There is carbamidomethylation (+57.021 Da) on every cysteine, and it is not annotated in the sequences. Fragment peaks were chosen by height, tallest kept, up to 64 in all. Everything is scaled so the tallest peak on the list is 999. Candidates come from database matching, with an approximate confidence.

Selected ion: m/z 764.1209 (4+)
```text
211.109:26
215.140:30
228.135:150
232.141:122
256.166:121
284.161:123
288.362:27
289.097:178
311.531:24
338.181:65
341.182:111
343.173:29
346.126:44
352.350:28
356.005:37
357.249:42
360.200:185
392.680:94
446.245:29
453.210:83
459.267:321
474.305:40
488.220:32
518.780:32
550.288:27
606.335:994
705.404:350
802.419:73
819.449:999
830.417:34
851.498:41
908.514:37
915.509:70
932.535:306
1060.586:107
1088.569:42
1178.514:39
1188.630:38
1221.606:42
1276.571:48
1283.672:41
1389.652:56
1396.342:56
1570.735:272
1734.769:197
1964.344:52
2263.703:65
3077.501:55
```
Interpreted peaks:
228.135,LN internal
232.141,y2
256.166,a3
284.161,b3
289.097,CQ internal
341.182,b4
343.173,y3-NH3
346.126,DTE internal
360.200,y3
459.267,y4
488.220,b5
606.335,y5
705.404,y6
802.419,y7-NH3
819.449,y7
915.509,y8-NH3
932.535,y8
1060.586,y9
1276.571,b12
1389.652,b13
1734.769,b16
Possible identities:
* (+42.01)-AGIGM(+15.99)ANETHHVIDTEVCQLNVFVQGR | 99%
Mods: acetylation on the N-terminus and oxidation on M5 | Intensity explained: 77% | From protein: Ndr family, putative (A0A3Q0KBB7) | Position in protein: 2-28 | Organism: Schistosoma mansoni | Residues the ladder does not order: A1-I3, A6-V12, D14-E16, V17-C18, G26-R27

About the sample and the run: Organism: Schistosoma mansoni. Sample details: material: esophageal fragment; time: adult, 45 days after mouse infection. The enzyme used for digestion was trypsin.